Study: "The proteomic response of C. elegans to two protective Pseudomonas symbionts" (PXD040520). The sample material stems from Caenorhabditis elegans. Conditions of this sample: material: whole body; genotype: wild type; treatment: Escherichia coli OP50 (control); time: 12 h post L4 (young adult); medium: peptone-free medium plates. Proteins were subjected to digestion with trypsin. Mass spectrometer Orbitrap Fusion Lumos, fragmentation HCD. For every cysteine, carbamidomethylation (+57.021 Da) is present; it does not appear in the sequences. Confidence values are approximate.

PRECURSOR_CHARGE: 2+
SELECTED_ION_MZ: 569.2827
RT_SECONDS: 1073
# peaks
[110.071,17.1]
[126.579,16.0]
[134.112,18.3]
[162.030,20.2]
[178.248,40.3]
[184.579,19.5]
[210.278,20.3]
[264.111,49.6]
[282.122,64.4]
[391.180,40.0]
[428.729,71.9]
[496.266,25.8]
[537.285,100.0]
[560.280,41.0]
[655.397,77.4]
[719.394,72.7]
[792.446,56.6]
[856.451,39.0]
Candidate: SGHHGIQM[Oxidation]VR (60%)
Neutral mass: 1136.551 Da
Peak labels:
719.394: y6
856.451: y7
428.729: y7^2
282.122: b3
792.446: y7-CH4SO
264.111: b3-H2O
537.285: parent-CH4SO^2
560.280: parent-H2O^2
110.071: immonium H